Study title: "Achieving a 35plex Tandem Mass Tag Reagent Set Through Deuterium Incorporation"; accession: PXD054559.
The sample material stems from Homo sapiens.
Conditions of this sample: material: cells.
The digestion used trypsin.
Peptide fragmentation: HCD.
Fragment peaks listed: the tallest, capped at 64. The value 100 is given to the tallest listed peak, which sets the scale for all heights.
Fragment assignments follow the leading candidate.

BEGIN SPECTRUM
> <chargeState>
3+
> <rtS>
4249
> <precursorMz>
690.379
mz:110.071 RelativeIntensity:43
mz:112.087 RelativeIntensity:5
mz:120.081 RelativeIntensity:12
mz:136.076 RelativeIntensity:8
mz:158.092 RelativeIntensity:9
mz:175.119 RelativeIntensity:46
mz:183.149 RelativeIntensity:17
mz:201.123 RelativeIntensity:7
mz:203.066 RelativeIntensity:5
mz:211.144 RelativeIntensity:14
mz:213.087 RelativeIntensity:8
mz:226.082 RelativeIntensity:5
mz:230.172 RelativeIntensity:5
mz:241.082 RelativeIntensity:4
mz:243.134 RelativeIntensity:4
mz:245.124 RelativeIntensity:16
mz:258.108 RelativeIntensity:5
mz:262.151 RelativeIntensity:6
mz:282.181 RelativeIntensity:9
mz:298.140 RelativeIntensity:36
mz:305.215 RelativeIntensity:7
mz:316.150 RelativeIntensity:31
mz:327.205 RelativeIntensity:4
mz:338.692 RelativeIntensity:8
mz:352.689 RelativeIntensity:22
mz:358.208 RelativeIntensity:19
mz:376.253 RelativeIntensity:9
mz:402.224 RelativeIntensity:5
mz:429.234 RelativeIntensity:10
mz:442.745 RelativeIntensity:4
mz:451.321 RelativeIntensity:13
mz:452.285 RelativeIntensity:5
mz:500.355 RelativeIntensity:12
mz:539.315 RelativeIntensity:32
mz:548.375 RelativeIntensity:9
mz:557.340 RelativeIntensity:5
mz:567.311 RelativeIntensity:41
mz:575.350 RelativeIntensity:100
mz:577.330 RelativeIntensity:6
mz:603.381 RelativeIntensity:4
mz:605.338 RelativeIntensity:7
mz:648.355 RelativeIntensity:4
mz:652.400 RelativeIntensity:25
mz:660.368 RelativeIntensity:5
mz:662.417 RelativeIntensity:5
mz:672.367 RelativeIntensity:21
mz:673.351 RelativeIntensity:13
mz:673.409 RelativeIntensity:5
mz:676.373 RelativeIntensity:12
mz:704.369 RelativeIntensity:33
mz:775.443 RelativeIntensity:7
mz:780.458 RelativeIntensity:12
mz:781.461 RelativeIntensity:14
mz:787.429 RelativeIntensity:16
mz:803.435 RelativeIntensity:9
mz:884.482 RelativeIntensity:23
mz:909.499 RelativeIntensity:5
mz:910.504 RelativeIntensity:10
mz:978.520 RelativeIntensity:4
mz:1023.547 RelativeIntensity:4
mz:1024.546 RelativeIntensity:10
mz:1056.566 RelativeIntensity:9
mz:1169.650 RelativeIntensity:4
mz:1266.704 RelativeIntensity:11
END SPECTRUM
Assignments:
H immonium: 110.071
R-NH3 immonium: 112.087
F immonium: 120.081
y1-NH3: 158.092
y1: 175.119
int. PLA: 282.181
whole tag: 305.215
b3²⁺: 352.689
b4²⁺: 402.224
y8²⁺: 442.745
b1: 452.285
y4: 500.355
a2: 539.315
b2: 567.311
a3: 676.373
b3: 704.369
a4: 775.443
y7: 787.429
b4: 803.435
y8: 884.482
y10: 1056.566
y11: 1169.650
y12: 1266.704
Hits: {"(tmtpro)-FDHVPLATPN(deam)GDVLIR": "80%", "anything else": "20%"}